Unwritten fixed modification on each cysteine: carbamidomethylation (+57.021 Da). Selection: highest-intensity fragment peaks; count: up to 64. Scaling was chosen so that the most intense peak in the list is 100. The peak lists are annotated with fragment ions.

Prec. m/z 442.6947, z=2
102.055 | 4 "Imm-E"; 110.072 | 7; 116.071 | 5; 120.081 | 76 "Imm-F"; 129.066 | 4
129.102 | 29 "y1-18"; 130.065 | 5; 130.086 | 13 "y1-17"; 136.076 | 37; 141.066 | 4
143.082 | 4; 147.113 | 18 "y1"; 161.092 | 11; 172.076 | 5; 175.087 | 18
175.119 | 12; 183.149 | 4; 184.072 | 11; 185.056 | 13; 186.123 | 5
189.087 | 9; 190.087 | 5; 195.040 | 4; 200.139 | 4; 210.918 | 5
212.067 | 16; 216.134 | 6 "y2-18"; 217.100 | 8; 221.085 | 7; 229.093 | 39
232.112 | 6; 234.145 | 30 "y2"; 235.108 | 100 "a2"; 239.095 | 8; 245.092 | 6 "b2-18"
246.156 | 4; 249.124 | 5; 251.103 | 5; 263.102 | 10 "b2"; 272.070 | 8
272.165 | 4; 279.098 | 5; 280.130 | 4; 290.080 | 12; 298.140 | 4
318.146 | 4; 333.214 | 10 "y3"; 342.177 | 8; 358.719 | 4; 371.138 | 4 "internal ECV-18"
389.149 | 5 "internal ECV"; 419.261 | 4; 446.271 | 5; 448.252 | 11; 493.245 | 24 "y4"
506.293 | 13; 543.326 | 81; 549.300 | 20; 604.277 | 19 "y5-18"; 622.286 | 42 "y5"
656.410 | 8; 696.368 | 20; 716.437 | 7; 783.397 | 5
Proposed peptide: DFECVSK
Chance of being right: 0.99
Modifications: only the fixed ones
Formula: C37H57N9O14S
Precursor error: +0.3 ppm
Matched intensity: 44%
Bond coverage: 5 of 6
Source protein: 3-phosphoshikimate 1-carboxyvinyltransferase (aroA, Q187E3)

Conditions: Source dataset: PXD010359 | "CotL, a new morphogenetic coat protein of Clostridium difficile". This sample is of Clostridioides difficile 630 origin. Recorded for this sample: strain: 630; material: spores; extract: total spore proteins, urea 8 M. Protein cleavage by trypsin. Mass spectrometer: Q Exactive HF. Fragmentation method: HCD.